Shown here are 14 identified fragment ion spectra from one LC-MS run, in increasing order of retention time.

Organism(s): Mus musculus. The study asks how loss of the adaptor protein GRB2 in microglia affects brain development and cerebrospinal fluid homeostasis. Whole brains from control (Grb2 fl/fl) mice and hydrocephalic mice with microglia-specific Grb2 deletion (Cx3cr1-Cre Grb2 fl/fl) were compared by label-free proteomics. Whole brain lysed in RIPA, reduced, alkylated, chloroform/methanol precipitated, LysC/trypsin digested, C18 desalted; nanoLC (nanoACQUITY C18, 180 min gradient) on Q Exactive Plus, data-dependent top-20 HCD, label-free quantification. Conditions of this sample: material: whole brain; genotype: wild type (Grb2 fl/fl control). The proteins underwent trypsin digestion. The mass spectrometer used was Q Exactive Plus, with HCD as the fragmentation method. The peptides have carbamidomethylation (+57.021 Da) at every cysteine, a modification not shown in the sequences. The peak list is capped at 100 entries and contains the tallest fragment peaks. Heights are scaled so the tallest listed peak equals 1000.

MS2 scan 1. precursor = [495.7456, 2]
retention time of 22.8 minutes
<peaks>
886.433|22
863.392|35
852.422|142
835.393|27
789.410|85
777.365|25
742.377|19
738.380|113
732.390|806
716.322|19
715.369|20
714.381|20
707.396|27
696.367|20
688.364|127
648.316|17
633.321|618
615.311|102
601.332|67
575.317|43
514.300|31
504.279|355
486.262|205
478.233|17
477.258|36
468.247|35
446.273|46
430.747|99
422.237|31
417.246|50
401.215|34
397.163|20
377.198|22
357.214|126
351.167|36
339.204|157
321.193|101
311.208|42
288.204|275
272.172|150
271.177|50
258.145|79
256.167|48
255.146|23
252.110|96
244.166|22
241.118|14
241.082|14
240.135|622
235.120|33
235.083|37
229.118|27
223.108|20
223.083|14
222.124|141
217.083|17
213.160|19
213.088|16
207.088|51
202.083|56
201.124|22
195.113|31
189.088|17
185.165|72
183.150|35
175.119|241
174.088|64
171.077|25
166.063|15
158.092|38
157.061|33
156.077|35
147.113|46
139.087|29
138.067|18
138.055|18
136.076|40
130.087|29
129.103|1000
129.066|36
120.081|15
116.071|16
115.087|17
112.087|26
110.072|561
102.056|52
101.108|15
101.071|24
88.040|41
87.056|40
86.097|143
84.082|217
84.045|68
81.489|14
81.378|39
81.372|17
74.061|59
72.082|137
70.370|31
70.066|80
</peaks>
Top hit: NSTSSIEPR [90%]
Peak identities:
* 70.066 = immonium P
* 74.061 = immonium T
* 84.045 = immonium E-18
* 86.097 = immonium L/I
* 87.056 = a1
* 102.056 = immonium E
* 112.087 = immonium R-17
* 158.092 = y1-17
* 174.088 = a2
* 175.119 = y1
* 202.083 = b2
* 255.146 = y2-17
* 272.172 = y2
* 401.215 = y3
* 514.300 = y4
* 601.332 = y5
* 688.364 = y6
* 789.410 = y7
Probable second peptide in the scan: HNYEGTLR [z=2] - b2 252.110, y2 288.204, y4 446.273, y5 575.317, y6 738.380, y7 852.422

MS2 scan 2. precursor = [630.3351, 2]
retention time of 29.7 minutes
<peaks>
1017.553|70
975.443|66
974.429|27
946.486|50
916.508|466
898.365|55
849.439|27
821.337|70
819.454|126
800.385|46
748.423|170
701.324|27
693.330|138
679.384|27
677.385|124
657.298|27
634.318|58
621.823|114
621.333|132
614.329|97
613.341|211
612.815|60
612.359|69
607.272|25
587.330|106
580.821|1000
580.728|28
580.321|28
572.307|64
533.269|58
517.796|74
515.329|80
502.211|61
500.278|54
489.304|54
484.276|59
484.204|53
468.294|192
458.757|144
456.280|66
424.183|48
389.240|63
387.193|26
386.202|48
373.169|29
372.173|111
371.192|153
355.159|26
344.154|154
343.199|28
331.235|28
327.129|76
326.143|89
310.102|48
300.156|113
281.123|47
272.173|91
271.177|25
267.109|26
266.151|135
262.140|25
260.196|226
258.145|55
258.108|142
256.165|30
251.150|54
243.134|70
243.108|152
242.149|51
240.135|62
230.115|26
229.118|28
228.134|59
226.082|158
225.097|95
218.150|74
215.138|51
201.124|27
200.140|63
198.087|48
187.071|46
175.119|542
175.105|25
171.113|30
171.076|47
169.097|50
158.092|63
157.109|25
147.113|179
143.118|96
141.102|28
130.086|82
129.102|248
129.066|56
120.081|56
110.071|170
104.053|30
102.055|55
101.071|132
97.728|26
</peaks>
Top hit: QNTPAASTTQLK [99%]
Peak identities:
* 101.071 = a1
* 129.102 = y1-18
* 130.086 = y1-17
* 147.113 = y1
* 225.097 = b2-18
* 226.082 = b2-17
* 230.115 = internal AAS
* 240.135 = internal PAA
* 243.108 = b2
* 260.196 = y2
* 326.143 = b3-18
* 327.129 = b3-17
* 343.199 = internal TQL
* 344.154 = b3
* 424.183 = b4-17
* 458.757 = y9^2
* 489.304 = y4
* 500.278 = y10-18^2
* 621.333 = p-18^2
* 621.823 = p-17^2
* 677.385 = y6
* 748.423 = y7
* 819.454 = y8
* 916.508 = y9
* 1017.553 = y10

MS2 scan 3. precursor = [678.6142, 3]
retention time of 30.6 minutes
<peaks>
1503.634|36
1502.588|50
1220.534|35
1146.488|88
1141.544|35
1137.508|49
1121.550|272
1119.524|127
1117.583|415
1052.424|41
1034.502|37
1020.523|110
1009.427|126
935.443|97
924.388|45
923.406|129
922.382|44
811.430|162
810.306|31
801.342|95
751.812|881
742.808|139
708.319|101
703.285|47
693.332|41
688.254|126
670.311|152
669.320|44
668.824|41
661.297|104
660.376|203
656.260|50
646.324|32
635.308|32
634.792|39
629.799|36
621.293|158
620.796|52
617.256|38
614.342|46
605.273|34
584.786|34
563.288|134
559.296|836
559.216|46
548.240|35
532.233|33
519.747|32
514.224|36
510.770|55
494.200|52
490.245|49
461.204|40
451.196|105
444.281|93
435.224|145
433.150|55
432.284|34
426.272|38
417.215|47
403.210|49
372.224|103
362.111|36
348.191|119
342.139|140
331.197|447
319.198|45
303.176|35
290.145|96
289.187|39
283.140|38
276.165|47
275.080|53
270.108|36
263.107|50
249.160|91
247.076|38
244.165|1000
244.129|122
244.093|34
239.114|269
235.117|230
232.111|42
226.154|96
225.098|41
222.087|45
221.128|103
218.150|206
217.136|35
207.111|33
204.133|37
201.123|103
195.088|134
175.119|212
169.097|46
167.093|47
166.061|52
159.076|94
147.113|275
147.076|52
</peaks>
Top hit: ASNCVPGDSHSNDLECSGK [99%]
Peak identities:
* 147.113 = y1
* 159.076 = b2
* 204.133 = y2
* 433.150 = b4
* 451.196 = y4
* 617.256 = y11^2
* 693.332 = y6
* 703.285 = y13^2
* 742.808 = y14-18^2
* 751.812 = y14^2
* 801.342 = y15^2
* 922.382 = y8
* 1009.427 = y9
* 1146.488 = y10
* 1502.588 = y14

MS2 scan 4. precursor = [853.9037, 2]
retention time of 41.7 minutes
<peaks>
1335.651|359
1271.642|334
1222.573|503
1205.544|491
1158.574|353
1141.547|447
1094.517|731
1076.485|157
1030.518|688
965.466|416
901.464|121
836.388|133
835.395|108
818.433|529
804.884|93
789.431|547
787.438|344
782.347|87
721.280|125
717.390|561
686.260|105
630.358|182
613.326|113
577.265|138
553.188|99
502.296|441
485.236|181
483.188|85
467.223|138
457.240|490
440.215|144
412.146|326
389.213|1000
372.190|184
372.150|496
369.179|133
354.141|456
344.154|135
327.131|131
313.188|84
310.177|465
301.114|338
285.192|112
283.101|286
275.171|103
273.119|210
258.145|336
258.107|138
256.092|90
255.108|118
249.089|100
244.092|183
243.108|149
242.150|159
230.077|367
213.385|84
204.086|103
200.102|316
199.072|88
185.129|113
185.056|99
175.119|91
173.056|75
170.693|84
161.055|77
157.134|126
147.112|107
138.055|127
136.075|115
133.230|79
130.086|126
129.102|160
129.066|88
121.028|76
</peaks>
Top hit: GDGAALQEM[Oxidation]TSQINQK [99%]
Peak identities:
* 129.066 = internal GA
* 129.102 = y1-18
* 130.086 = y1-17
* 147.112 = y1
* 157.134 = internal AL-28
* 173.056 = b2
* 185.129 = internal AL
* 200.102 = internal GAA
* 230.077 = b3
* 242.150 = internal LQ
* 243.108 = internal NQ
* 244.092 = internal DGA
* 249.089 = internal M[Oxidation]T
* 258.107 = internal QE
* 258.145 = y2-17
* 273.119 = a4
* 275.171 = y2
* 283.101 = b4-18
* 301.114 = b4
* 313.188 = internal ALQ
* 344.154 = a5
* 354.141 = b5-18
* 372.150 = b5
* 372.190 = y3-17
* 389.213 = y3
* 457.240 = a6
* 467.223 = b6-18
* 485.236 = b6
* 502.296 = y4
* 613.326 = y5-17
* 630.358 = y5
* 717.390 = y6
* 818.433 = y7
* 965.466 = y8
* 1030.518 = y9-64
* 1076.485 = y9-18
* 1094.517 = y9
* 1158.574 = y10-64
* 1205.544 = y10-17
* 1222.573 = y10
* 1335.651 = y11

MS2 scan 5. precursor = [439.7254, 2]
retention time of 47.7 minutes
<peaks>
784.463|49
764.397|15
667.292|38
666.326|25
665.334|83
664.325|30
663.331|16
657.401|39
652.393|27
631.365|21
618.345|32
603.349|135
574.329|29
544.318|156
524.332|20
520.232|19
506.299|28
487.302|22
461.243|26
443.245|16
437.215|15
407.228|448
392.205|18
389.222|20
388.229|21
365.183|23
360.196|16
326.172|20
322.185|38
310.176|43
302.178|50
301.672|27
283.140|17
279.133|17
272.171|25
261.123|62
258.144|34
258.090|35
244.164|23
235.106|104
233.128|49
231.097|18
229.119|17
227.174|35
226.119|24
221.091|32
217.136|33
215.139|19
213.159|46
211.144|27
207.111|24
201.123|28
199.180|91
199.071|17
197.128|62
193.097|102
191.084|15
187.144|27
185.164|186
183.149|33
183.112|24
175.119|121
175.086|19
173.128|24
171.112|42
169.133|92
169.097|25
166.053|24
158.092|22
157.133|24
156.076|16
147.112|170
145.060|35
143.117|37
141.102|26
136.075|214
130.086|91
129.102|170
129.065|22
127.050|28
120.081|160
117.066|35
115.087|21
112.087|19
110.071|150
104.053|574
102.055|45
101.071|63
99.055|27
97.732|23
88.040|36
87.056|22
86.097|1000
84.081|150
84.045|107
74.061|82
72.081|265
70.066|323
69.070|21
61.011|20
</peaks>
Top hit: GSMPVPYK [99%]
Peak identities:
* 70.066 = immonium P
* 72.081 = immonium V
* 84.081 = immonium K-17
* 104.053 = immonium M
* 117.066 = a2
* 127.050 = b2-18
* 129.102 = y1-18
* 130.086 = y1-17
* 136.075 = immonium Y
* 145.060 = b2
* 147.112 = y1
* 258.090 = b3-18
* 302.178 = y5^2
* 310.176 = y2
* 407.228 = y3
* 506.299 = y4
* 603.349 = y5

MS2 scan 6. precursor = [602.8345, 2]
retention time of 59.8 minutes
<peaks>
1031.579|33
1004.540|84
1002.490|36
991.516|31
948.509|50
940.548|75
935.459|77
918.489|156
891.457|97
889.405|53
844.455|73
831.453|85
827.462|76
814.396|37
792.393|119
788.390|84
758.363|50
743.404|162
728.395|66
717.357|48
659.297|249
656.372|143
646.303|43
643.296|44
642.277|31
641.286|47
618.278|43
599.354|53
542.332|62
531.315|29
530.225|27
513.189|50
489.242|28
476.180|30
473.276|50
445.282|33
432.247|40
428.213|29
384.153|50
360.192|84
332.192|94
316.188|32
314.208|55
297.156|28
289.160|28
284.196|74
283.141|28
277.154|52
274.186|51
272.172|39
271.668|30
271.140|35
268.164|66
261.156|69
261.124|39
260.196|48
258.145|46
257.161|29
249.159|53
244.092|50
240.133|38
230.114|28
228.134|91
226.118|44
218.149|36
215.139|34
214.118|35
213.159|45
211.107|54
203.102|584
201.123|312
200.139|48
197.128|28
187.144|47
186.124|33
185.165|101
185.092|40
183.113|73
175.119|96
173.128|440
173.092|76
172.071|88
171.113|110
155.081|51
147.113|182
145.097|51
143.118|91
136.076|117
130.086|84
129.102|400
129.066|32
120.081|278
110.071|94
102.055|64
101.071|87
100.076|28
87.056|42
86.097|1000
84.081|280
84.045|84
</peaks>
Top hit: TVIVNM[Oxidation]VDVAK [99%]
Peak identities:
* 84.081 = immonium K-17
* 86.097 = immonium L/I
* 87.056 = immonium N
* 129.102 = y1-18
* 130.086 = y1-17
* 147.113 = y1
* 173.128 = a2
* 183.113 = b2-18
* 200.139 = y2-18
* 201.123 = b2
* 218.149 = y2
* 314.208 = b3
* 432.247 = y4
* 476.180 = internal NM[Oxidation]VD
* 531.315 = y5
* 728.395 = y7-64
* 792.393 = y7
* 827.462 = y8-64
* 891.457 = y8
* 940.548 = y9-64
* 1004.540 = y9

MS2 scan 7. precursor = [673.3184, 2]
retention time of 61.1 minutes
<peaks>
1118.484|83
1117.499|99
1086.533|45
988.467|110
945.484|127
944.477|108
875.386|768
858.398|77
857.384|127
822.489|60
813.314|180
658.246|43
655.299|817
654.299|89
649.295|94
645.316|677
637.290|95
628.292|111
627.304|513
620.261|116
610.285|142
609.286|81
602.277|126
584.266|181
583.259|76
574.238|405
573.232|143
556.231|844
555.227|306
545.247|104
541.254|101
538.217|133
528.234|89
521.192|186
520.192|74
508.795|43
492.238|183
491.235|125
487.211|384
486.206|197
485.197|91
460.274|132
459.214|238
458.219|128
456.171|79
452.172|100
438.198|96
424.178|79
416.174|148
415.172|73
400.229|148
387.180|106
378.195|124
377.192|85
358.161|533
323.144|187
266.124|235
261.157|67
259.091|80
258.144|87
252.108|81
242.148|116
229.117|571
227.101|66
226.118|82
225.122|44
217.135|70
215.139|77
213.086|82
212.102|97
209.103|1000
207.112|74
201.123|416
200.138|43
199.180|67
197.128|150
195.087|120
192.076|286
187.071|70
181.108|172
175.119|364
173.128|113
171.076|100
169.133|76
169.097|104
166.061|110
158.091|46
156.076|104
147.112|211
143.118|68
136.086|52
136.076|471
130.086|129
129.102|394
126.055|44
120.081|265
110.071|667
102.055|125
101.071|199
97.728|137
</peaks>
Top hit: VEEIPENDSWK [99%]
Peak identities:
* 102.055 = immonium E
* 129.102 = y1-18
* 130.086 = y1-17
* 147.112 = y1
* 201.123 = a2
* 229.117 = b2
* 358.161 = b3
* 438.198 = y7^2
* 649.295 = y5
* 857.384 = y7-18
* 875.386 = y7
* 988.467 = y8
* 1117.499 = y9

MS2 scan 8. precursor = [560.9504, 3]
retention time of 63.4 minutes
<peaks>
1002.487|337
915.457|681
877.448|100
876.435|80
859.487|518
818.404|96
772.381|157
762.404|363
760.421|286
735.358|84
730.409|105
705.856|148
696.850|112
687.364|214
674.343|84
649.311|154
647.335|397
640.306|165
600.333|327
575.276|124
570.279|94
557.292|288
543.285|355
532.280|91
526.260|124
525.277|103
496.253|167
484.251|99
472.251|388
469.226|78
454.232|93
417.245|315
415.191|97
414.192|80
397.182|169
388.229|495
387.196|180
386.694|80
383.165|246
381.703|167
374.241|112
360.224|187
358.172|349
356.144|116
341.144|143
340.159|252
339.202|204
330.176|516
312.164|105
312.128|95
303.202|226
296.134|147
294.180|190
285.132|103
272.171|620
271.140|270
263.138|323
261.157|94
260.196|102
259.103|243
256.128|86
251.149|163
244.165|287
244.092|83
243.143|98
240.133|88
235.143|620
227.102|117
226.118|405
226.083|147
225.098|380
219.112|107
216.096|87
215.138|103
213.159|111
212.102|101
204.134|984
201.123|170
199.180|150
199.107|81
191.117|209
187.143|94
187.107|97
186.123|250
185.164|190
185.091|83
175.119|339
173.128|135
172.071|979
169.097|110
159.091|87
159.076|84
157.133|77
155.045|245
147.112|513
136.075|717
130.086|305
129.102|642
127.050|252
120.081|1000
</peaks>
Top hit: GNVLASHSPMSPENIK [99%]
Peak identities:
* 129.102 = y1-18
* 130.086 = y1-17
* 147.112 = y1
* 155.045 = b2-17
* 172.071 = b2
* 243.143 = a3
* 260.196 = y2
* 271.140 = b3
* 296.134 = internal ASH
* 312.128 = internal SHS
* 341.144 = internal PEN
* 374.241 = y3
* 383.165 = internal ASHS
* 570.279 = y10^2
* 600.333 = y5
* 640.306 = y12-18^2
* 649.311 = y12^2
* 687.364 = y6
* 696.850 = y13-18^2
* 705.856 = y13^2
* 818.404 = y7
* 915.457 = y8
* 1002.487 = y9

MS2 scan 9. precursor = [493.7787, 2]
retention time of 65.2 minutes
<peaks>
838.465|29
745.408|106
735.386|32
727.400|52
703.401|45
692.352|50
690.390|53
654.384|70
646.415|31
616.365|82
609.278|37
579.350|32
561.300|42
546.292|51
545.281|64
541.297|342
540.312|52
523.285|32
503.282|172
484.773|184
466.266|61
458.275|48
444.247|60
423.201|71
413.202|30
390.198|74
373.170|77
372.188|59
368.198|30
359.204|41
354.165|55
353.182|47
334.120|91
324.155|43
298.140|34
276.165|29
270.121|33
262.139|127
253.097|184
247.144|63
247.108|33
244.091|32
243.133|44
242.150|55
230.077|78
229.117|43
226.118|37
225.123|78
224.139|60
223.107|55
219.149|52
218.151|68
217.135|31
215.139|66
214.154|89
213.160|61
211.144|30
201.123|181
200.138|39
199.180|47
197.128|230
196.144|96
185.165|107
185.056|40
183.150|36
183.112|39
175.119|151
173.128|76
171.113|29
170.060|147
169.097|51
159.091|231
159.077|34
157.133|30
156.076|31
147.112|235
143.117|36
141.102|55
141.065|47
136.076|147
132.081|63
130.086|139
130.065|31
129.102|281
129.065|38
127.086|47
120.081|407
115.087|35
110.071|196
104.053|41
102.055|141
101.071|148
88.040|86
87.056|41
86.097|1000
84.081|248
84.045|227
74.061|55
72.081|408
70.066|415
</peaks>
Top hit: QLEILQDK [99%]
Peak identities:
* 84.045 = immonium E-18
* 84.081 = immonium K-17
* 86.097 = immonium L/I
* 88.040 = immonium D
* 101.071 = a1
* 102.055 = immonium E
* 129.102 = y1-18
* 130.086 = y1-17
* 147.112 = y1
* 214.154 = a2
* 224.139 = b2-18
* 225.123 = b2-17
* 242.150 = b2
* 262.139 = y2
* 353.182 = b3-18
* 354.165 = b3-17
* 372.188 = y3-18
* 373.170 = y3-17
* 390.198 = y3
* 466.266 = b4-18
* 484.773 = p-18^2
* 503.282 = y4
* 579.350 = b5-18
* 616.365 = y5
* 727.400 = y6-18
* 745.408 = y6

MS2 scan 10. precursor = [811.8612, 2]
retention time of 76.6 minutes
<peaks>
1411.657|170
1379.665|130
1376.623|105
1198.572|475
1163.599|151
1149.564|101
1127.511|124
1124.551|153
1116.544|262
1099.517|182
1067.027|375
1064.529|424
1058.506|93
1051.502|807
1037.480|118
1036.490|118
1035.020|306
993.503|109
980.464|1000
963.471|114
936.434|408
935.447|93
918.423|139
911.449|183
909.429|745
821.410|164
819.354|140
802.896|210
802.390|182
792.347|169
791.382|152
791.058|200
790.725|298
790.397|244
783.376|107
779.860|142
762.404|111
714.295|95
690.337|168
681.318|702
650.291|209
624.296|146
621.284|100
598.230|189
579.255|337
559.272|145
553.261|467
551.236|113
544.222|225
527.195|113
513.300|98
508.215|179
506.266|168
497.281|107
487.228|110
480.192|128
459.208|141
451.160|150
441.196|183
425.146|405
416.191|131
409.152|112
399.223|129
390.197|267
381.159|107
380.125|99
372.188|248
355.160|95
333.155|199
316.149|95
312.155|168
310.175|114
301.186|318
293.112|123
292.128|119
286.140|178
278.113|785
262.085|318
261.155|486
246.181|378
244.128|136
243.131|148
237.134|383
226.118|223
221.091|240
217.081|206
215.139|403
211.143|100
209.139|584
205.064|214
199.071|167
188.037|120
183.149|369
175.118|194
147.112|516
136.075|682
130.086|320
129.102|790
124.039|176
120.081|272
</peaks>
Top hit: YGGM[Oxidation]FAAVEGAYENK [99%]
Peak identities:
* 120.081 = immonium F
* 129.102 = y1-18
* 130.086 = y1-17
* 136.075 = immonium Y
* 147.112 = y1
* 221.091 = b2
* 244.128 = y2-17
* 261.155 = y2
* 262.085 = internal GGM[Oxidation]
* 278.113 = b3
* 286.140 = internal VEG
* 292.128 = internal GAY
* 372.188 = y3-18
* 390.197 = y3
* 409.152 = internal GGM[Oxidation]F
* 425.146 = b4
* 508.215 = b5-64
* 553.261 = y4
* 579.255 = b6-64
* 624.296 = y5
* 650.291 = b7-64
* 681.318 = y6
* 714.295 = b7
* 779.860 = p-64^2
* 792.347 = y7-18
* 909.429 = y8
* 980.464 = y9
* 1051.502 = y10
* 1198.572 = y11

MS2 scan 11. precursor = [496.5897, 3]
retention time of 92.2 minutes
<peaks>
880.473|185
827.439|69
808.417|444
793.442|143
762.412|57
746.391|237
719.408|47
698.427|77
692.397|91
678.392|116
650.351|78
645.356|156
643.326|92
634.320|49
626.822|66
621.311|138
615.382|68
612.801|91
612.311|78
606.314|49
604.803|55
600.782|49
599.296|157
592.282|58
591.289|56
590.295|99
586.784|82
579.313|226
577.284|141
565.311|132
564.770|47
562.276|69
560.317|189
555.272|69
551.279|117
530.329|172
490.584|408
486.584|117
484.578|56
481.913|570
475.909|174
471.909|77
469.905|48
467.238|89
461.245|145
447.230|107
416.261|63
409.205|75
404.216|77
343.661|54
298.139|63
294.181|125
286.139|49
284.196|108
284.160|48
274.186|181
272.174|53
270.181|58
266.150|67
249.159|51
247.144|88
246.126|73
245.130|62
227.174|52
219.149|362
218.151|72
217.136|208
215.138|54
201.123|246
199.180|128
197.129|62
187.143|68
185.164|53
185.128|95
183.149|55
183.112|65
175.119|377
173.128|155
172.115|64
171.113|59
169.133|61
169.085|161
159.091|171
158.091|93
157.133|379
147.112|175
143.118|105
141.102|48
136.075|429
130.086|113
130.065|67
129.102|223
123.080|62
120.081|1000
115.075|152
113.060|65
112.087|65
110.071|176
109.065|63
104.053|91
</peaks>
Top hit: QINVEQMDLELR [90%]
Peak identities:
* 104.053 = immonium M
* 112.087 = immonium R-17
* 158.091 = y1-17
* 175.119 = y1
* 490.584 = p-18^3
* 530.329 = y4
* 645.356 = y5

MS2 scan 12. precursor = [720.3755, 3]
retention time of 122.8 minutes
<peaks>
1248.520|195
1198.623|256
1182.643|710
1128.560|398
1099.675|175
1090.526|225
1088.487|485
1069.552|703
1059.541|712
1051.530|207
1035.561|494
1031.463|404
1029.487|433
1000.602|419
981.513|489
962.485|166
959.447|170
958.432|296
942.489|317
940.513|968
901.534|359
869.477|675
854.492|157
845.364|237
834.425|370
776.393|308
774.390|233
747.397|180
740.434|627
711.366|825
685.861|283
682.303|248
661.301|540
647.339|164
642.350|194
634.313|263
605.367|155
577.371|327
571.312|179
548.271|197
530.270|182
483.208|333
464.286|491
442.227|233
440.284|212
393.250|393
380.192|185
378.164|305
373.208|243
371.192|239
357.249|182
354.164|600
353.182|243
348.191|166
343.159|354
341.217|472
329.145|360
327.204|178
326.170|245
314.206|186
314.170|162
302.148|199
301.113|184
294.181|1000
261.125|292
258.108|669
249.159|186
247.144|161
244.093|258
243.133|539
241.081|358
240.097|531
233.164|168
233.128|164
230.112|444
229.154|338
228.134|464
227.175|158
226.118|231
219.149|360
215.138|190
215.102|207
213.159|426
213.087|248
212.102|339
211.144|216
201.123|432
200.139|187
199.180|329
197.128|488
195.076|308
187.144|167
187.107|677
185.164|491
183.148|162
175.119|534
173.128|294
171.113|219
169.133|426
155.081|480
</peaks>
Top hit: LM[Oxidation]LFSPPGQLPQSLSSPSTR [90%]
Peak identities:
* 175.119 = y1
* 197.128 = b2-64
* 233.128 = a2
* 261.125 = b2
* 530.270 = y10^2
* 634.313 = y6
* 747.397 = y7
* 834.425 = y8
* 962.485 = y9
* 1059.541 = y10
Probable second peptide in the scan: DVGGIVLANACGPCIGQWDR [z=3] - b2 215.102, b4 329.145, b5 442.227, y5 661.301, y6 774.390, y8 1031.463, y9 1088.487, y10 1248.520

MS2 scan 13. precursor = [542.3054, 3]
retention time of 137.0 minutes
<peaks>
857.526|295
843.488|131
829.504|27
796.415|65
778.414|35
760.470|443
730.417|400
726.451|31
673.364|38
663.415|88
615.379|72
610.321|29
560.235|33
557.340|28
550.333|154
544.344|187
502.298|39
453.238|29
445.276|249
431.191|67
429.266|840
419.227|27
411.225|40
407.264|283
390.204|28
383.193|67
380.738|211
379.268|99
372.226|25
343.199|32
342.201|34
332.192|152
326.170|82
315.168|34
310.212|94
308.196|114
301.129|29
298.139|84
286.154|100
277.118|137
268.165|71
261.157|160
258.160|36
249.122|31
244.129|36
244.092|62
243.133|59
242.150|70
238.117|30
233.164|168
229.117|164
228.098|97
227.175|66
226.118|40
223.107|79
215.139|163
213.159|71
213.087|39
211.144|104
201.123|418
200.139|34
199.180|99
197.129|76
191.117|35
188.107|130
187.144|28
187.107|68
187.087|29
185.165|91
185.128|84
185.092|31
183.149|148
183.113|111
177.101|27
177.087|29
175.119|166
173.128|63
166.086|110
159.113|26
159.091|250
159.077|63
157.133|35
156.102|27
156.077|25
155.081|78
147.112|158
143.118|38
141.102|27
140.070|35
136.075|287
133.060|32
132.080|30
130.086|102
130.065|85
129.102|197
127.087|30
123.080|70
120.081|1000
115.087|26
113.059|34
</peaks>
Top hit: VSVGPLDQVWVIANK [99%]
Peak identities:
* 129.102 = y1-18
* 130.086 = y1-17
* 147.112 = y1
* 159.091 = immonium W
* 159.113 = a2
* 187.107 = b2
* 244.129 = y2-17
* 261.157 = y2
* 268.165 = b3-18
* 315.168 = y3-17
* 332.192 = y3
* 343.199 = b4
* 445.276 = y4
* 544.344 = y5
* 730.417 = y6
* 778.414 = b8-18
* 796.415 = b8

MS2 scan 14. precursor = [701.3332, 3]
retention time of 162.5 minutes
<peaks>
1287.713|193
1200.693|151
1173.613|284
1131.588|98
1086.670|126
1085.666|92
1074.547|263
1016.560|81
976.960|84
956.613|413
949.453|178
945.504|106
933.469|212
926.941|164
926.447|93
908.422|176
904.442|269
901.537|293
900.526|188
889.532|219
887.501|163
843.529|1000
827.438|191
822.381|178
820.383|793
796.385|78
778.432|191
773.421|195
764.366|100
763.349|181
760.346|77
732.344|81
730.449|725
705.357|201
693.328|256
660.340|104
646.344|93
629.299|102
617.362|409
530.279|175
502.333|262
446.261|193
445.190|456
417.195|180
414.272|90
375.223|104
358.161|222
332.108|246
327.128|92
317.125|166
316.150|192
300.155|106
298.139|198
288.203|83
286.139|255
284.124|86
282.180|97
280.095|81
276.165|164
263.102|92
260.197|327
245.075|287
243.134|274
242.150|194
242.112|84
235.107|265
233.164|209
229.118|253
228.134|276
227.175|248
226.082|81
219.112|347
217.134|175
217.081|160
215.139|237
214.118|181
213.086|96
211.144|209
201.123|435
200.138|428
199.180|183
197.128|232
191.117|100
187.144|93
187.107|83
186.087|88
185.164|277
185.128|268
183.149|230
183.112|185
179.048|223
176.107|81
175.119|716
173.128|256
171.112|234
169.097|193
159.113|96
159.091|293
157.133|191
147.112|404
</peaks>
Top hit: LAQCGVMFDFLDCVADLK [90%]
Peak identities:
* 147.112 = y1
* 157.133 = a2
* 185.128 = b2
* 260.197 = y2
* 375.223 = y3
* 446.261 = y4
* 705.357 = y6
* 760.346 = b7
* 820.383 = y7
* 933.469 = y8